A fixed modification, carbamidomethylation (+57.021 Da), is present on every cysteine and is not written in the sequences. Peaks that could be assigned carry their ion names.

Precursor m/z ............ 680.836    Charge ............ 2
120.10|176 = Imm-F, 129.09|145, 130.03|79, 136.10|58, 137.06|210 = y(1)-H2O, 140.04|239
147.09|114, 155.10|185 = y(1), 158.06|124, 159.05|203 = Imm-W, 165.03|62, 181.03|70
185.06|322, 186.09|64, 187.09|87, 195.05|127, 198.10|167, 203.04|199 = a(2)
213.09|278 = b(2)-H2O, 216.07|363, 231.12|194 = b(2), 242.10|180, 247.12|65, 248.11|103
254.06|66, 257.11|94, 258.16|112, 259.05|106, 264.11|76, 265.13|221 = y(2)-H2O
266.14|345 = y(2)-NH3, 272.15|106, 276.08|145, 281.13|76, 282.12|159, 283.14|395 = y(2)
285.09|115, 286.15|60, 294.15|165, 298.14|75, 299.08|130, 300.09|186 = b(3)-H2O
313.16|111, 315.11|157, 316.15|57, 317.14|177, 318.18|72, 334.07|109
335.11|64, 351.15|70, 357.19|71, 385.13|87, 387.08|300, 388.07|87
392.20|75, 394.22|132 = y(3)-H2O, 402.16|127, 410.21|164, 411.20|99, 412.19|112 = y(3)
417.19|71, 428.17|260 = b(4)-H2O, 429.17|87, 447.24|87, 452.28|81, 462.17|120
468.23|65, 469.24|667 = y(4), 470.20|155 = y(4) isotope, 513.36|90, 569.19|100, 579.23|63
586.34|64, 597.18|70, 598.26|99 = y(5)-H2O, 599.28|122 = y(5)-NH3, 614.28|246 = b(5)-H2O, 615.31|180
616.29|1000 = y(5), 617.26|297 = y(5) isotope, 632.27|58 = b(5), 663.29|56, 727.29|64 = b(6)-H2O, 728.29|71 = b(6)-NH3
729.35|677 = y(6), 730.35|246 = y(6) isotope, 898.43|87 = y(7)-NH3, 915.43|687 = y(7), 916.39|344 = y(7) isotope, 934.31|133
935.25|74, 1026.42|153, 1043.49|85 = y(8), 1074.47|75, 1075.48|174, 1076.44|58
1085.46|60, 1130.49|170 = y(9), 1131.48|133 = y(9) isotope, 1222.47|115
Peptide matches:
1. ETSQWLFGEQK[Label:13C(6)15N(2)] [almost certain, 99%]
Modifications: a heavy SILAC label on K11
Calculated mass: 1359.6550 Da
Share of listed intensity explained: 52%
Cleavages seen: 9 of 10
Source protein: Hemogen (HEMGN, Q9BXL5)
Protein's organism: Homo sapiens
Observed mass: 1359.657 Da

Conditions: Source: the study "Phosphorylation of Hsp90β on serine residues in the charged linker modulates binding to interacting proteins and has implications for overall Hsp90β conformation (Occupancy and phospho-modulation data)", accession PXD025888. Species: Homo sapiens. The instrument used was Orbitrap Fusion. Fragment masses are of low resolution, good to about 0.5 m/z.